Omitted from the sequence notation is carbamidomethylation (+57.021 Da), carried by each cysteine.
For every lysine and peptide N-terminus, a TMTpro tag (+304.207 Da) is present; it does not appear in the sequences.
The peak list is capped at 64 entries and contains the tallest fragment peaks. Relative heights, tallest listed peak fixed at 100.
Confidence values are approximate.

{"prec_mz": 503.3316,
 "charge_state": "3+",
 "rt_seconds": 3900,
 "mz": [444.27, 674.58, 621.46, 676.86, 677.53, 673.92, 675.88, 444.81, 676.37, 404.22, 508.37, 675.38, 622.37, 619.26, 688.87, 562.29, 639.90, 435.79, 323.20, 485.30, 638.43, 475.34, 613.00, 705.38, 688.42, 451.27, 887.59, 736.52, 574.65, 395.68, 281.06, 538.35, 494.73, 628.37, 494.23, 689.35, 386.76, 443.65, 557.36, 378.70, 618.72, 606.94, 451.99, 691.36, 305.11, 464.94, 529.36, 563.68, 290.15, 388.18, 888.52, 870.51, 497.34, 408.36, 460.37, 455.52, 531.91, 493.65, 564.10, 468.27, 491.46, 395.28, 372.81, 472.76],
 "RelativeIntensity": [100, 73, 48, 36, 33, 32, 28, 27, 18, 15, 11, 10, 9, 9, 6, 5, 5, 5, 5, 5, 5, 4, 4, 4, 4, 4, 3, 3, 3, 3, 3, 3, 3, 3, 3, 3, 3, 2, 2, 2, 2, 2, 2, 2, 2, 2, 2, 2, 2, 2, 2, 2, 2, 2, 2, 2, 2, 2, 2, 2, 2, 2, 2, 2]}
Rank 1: RLVVDLGK
Match confidence: 99%
Other contenders: -
Molecular formula: C56[13C]14H124N14[15N]4O17; Calculated monoisotopic mass: 1506.9743 Da; Precursor mass error: -0.9 ppm; Matched intensity: 32%; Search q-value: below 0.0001; Residues whose order the peaks leave open: R1-V4
Peak labels: 386.76 (b(4)++), 444.27 (b(5)++), 451.27 (y(1)+), 508.37 (y(2)+), 529.36 (b(7)++), 557.36 (b(2)-NH3+), 621.46 (y(3)+), 622.37 (y(3)+ iso1), 736.52 (y(4)+), 887.59 (b(5)+), 888.52 (b(5)+ iso1)

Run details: Biological source: Streptomyces formicae. The sample: material: whole-cell biomass; medium: SFM agar; time: 5 days growth. The proteins had been digested by trypsin. Which instrument and fragmentation? Orbitrap Eclipse and CID. Fragment m/z values are accurate only to about 0.5.